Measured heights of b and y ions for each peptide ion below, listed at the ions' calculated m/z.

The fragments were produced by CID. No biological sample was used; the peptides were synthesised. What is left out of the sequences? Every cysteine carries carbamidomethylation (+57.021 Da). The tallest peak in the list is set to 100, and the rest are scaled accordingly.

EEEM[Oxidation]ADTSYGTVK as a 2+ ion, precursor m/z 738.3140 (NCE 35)
246.181 ... 10.0 y2 | 259.092 ... 7.0 b2 | 327.676 ... 2.0 y6^2+ | 347.229 ... 15.0 y3 | 388.135 ... 7.0 b3 | 404.250 ... 37.0 y4 | 435.714 ... 2.0 y8^2+ | 471.232 ... 2.0 y9^2+ |
535.170 ... 8.0 b4 | 544.750 ... 17.0 y10^2+ | 567.314 ... 49.0 y5 | 606.208 ... 17.0 b5 | 609.271 ... 56.0 y11^2+ | 654.346 ... 64.0 y6 | 673.793 ... 6.0 y12^2+ | 721.234 ... 46.0 b6 |
755.393 ... 69.0 y7 | 822.282 ... 5.0 b7 | 870.420 ... 100.0 y8 | 909.314 ... 4.0 b8 | 941.457 ... 91.0 y9 | 1072.378 ... 9.0 b9 | 1088.493 ... 21.0 y10 | 1129.399 ... 3.0 b10 |
1217.535 ... 15.0 y11 | 1230.447 ... 3.0 b11 | 1329.515 ... 10.0 b12

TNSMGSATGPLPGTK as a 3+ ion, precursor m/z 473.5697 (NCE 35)
201.621 ... 12.5 y4^2+ | 216.098 ... 25.0 b2 | 306.689 ... 18.8 y6^2+ | 335.200 ... 25.0 y7^2+ | 385.724 ... 18.8 y8^2+ | 402.235 ... 12.5 y4 | 434.170 ... 6.2 b4 | 464.759 ... 100.0 y10^2+ |
602.306 ... 31.2 y13^2+ | 612.372 ... 68.8 y6 | 649.261 ... 18.8 b7 | 669.393 ... 37.5 y7 | 750.309 ... 12.5 b8 | 807.330 ... 12.5 b9

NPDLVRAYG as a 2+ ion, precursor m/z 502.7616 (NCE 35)
212.103 ... 15.5 b2 | 239.103 ... 14.1 y2 | 310.140 ... 15.5 y3 | 327.130 ... 7.0 b3 | 348.195 ... 2.8 b6^2+ | 383.714 ... 12.7 b7^2+ | 397.214 ... 4.2 y7^2+ | 440.214 ... 28.2 b4 |
445.740 ... 84.5 y8^2+ | 465.246 ... 100.0 b8^2+ | 466.241 ... 45.1 y4 | 539.282 ... 12.7 b5 | 565.309 ... 64.8 y5 | 678.393 ... 43.7 y6 | 695.383 ... 12.7 b6 | 766.421 ... 43.7 b7 |
793.420 ... 31.0 y7

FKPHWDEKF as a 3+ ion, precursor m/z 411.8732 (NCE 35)
166.086 ... 8.0 y1 | 255.645 ... 5.0 b4^2+ | 276.171 ... 12.0 b2 | 294.181 ... 2.0 y2 | 348.684 ... 3.0 b5^2+ | 362.669 ... 13.0 y5^2+ | 373.223 ... 1.0 b3 | 423.224 ... 7.0 y3 |
431.198 ... 4.0 y6^2+ | 470.719 ... 8.0 b7^2+ | 479.725 ... 100.0 y7^2+ | 510.282 ... 7.0 b4 | 534.767 ... 10.0 b8^2+ | 538.251 ... 5.0 y4 | 543.772 ... 13.0 y8^2+ | 724.330 ... 7.0 y5 |
811.389 ... 4.0 b6

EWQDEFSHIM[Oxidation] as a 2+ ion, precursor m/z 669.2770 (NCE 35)
279.137 ... 18.0 y2 | 316.129 ... 4.0 b2 | 390.173 ... 5.0 y6^2+ | 416.196 ... 22.0 y3 | 444.188 ... 3.0 b3 | 503.228 ... 100.0 y4 | 511.716 ... 17.0 y8^2+ | 530.212 ... 13.0 b8^2+ |
559.215 ... 3.0 b4 | 586.754 ... 18.0 b9^2+ | 604.756 ... 8.0 y9^2+ | 650.297 ... 74.0 y5 | 688.257 ... 4.0 b5 | 779.339 ... 20.0 y6 | 835.326 ... 4.0 b6 | 894.366 ... 55.0 y7 |
922.358 ... 3.0 b7 | 1022.425 ... 16.0 y8 | 1059.417 ... 7.0 b8 | 1172.501 ... 12.0 b9

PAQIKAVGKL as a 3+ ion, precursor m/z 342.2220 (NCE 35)
132.102 ... 26.5 y1 | 169.097 ... 22.4 b2 | 244.166 ... 22.4 y5^2+ | 260.197 ... 4.1 y2 | 269.671 ... 24.5 b5^2+ | 297.156 ... 79.6 b3 | 305.190 ... 59.2 b6^2+ | 308.213 ... 8.2 y6^2+ |
317.218 ... 51.0 y3 | 354.724 ... 8.2 b7^2+ | 364.755 ... 6.1 y7^2+ | 383.235 ... 6.1 b8^2+ | 410.240 ... 46.9 b4 | 416.287 ... 40.8 y4 | 428.784 ... 30.6 y8^2+ | 447.282 ... 93.9 b9^2+ |
464.303 ... 100.0 y9^2+ | 487.324 ... 79.6 y5 | 538.335 ... 18.4 b5 | 609.372 ... 2.0 b6 | 615.419 ... 6.1 y6 | 708.440 ... 8.2 b7 | 765.462 ... 2.0 b8

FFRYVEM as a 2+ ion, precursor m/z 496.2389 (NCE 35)
150.058 ... 15.0 y1 | 279.101 ... 33.0 y2 | 295.144 ... 6.0 b2 | 349.171 ... 2.0 y5^2+ | 357.192 ... 4.0 b5^2+ | 378.169 ... 2.0 y3 | 421.713 ... 28.0 b6^2+ | 422.705 ... 11.0 y6^2+ |
451.245 ... 10.0 b3 | 541.233 ... 4.0 y4 | 614.309 ... 6.0 b4 | 697.334 ... 24.0 y5 | 713.377 ... 97.0 b5 | 842.420 ... 100.0 b6 | 844.402 ... 5.0 y6

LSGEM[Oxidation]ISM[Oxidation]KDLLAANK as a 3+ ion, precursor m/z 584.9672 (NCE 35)
201.123 ... 7.0 b2 | 261.156 ... 1.0 y2 | 332.193 ... 4.0 y3 | 387.187 ... 4.0 b4 | 403.230 ... 14.0 y4 | 436.764 ... 2.0 y8^2+ | 510.281 ... 3.0 y9^2+ | 516.314 ... 23.0 y5 |
534.223 ... 2.0 b5 | 553.797 ... 10.0 y10^2+ | 562.752 ... 26.0 b10^2+ | 610.339 ... 6.0 y11^2+ | 619.294 ... 21.0 b11^2+ | 629.398 ... 5.0 y6 | 647.307 ... 4.0 b6 | 675.836 ... 14.0 b12^2+ |
683.857 ... 10.0 y12^2+ | 711.354 ... 7.0 b13^2+ | 744.425 ... 9.0 y7 | 746.873 ... 3.0 b14^2+ | 748.378 ... 6.0 y13^2+ | 776.889 ... 100.0 y14^2+ | 803.894 ... 2.0 b15^2+ | 820.405 ... 62.0 y15^2+ |
1124.496 ... 2.0 b10

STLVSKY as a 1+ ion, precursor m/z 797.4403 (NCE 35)
302.171 ... 46.0 b3 | 310.176 ... 31.0 y2 | 397.208 ... 94.0 y3 | 401.239 ... 74.0 b4 | 488.271 ... 71.0 b5 | 496.277 ... 36.0 y4 | 609.361 ... 25.0 y5 | 616.366 ... 100.0 b6 |
710.408 ... 2.0 y6

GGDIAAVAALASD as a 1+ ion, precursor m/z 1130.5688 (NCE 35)
485.235 ... 2.0 b6 | 547.272 ... 1.0 y6 | 584.304 ... 6.0 b7 | 655.341 ... 8.0 b8 | 717.378 ... 2.0 y8 | 726.378 ... 31.0 b9 | 839.462 ... 65.0 b10 | 910.499 ... 100.0 b11 |
997.531 ... 57.0 b12

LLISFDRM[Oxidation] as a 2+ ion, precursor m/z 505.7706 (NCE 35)
166.053 ... 1.0 y1 | 227.175 ... 46.0 b2 | 322.154 ... 3.0 y2 | 336.145 ... 2.0 y5^2+ | 340.259 ... 14.0 b3 | 392.687 ... 32.0 y6^2+ | 427.292 ... 10.0 b4 | 437.181 ... 12.0 y3 |
449.229 ... 4.0 y7^2+ | 574.360 ... 3.0 b5 | 584.250 ... 24.0 y4 | 671.282 ... 72.0 y5 | 689.387 ... 2.0 b6 | 784.366 ... 100.0 y6 | 845.488 ... 7.0 b7 | 897.450 ... 3.0 y7

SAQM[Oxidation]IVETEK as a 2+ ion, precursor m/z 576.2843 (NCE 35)
276.155 ... 5.0 y2 | 287.135 ... 4.0 b3 | 377.203 ... 30.0 y3 | 434.170 ... 15.0 b4 | 497.250 ... 100.0 y8^2+ | 506.246 ... 62.0 y4 | 532.768 ... 9.0 y9^2+ | 547.254 ... 29.0 b5 |
605.314 ... 51.0 y5 | 646.323 ... 29.0 b6 | 718.398 ... 27.0 y6 | 775.365 ... 18.0 b7 | 865.434 ... 36.0 y7 | 876.413 ... 4.0 b8 | 993.492 ... 11.0 y8 | 1005.456 ... 8.0 b9

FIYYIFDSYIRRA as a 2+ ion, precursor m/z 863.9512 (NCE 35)
261.160 ... 3.0 b2 | 383.222 ... 10.0 y6^2+ | 424.223 ... 14.0 b3 | 440.735 ... 6.0 y7^2+ | 514.270 ... 2.0 y8^2+ | 570.812 ... 4.0 y9^2+ | 587.286 ... 17.0 b4 | 652.343 ... 5.0 y10^2+ |
678.405 ... 4.0 y5 | 700.370 ... 14.0 b5 | 733.875 ... 14.0 y11^2+ | 741.377 ... 2.0 b11^2+ | 765.437 ... 100.0 y6 | 790.417 ... 5.0 y12^2+ | 819.427 ... 43.0 b12^2+ | 847.439 ... 11.0 b6 |
880.464 ... 2.0 y7 | 962.466 ... 14.0 b7 | 1027.532 ... 2.0 y8 | 1049.498 ... 2.0 b8 | 1140.616 ... 6.0 y9 | 1303.679 ... 1.0 y10 | 1466.743 ... 2.0 y11 | 1481.746 ... 3.0 b11

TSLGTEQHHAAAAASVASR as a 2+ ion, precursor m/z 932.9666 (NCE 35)
333.188 ... 3.7 y3 | 359.193 ... 2.5 b4 | 432.257 ... 4.9 y4 | 437.741 ... 1.2 y10^2+ | 460.240 ... 3.7 b5 | 506.270 ... 6.2 y11^2+ | 519.289 ... 8.6 y5 | 531.752 ... 2.5 b10^2+ |
567.270 ... 3.7 b11^2+ | 574.800 ... 7.4 y12^2+ | 589.283 ... 3.7 b6 | 590.326 ... 12.3 y6 | 602.789 ... 2.5 b12^2+ | 638.829 ... 6.2 y13^2+ | 661.363 ... 29.6 y7 | 673.826 ... 4.9 b14^2+ |
703.350 ... 6.2 y14^2+ | 717.341 ... 7.4 b7 | 732.400 ... 35.8 y8 | 753.874 ... 8.6 y15^2+ | 782.385 ... 17.3 y16^2+ | 802.395 ... 6.2 b17^2+ | 803.437 ... 55.6 y9 | 838.927 ... 21.0 y17^2+ |
845.911 ... 2.5 b18^2+ | 854.400 ... 28.4 b8 | 874.474 ... 96.3 y10 | 882.443 ... 11.1 y18^2+ | 991.459 ... 27.1 b9 | 1011.533 ... 100.0 y11 | 1062.496 ... 28.4 b10 | 1133.533 ... 17.3 b11 |
1148.592 ... 50.6 y12 | 1204.571 ... 13.6 b12 | 1275.608 ... 9.9 b13 | 1276.651 ... 29.6 y13 | 1346.645 ... 11.1 b14 | 1405.693 ... 6.2 y14 | 1532.745 ... 2.5 b16 | 1563.762 ... 1.2 y16 |
1603.782 ... 3.7 b17 | 1690.814 ... 1.2 b18